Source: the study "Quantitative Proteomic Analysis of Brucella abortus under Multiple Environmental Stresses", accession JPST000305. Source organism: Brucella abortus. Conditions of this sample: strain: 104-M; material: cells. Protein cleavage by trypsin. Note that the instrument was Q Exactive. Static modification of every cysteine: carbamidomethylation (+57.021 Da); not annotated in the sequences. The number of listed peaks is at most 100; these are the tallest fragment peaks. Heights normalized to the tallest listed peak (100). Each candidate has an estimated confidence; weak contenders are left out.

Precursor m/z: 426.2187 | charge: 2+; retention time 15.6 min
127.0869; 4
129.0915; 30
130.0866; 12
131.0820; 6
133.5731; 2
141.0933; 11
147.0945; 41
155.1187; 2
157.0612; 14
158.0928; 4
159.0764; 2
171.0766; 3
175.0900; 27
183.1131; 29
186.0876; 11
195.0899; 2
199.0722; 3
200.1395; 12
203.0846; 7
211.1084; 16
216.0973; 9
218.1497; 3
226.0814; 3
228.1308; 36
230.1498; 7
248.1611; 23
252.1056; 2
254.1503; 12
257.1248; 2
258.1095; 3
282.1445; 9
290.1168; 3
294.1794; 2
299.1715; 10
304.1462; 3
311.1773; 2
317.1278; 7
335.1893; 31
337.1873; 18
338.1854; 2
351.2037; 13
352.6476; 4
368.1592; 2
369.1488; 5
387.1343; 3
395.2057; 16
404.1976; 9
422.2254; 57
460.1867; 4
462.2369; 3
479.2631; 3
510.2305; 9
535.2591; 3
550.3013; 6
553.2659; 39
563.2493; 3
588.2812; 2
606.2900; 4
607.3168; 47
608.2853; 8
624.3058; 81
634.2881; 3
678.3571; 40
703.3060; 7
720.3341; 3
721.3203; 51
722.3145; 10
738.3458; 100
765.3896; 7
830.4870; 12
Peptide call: INAMSSTK
ID confidence: almost certain
Mods: none
Elemental formula: C34H62N10O13S
Calculated mass: 850.4219 Da
Precursor mass error: +1.2 ppm
Share of listed intensity explained: 53%
Bond coverage: 6 of 7
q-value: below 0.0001
Protein: Peptidoglycan-binding protein, hypothetical (BruAb1_0779, Q57DY7)
Location: 314-321
Species: Brucella abortus
Precursor neutral mass: 850.423 Da
Ions assigned:
738.35  y7
624.31  y6
422.23  y4
721.32  y7-NH3
553.27  y5
335.19  y3
175.09  internal AM-CO
248.16  y2
211.11  b2-NH3
200.14  a2
130.09  y1-NH3
186.09  internal NA
299.17  b3
282.14  b3-NH3
203.08  internal AM
317.13  internal NAM
230.15  y2-H2O
158.09  internal NA-CO
606.29  y6-H2O
290.12  internal AMS
535.26  y5-H2O
720.33  y7-H2O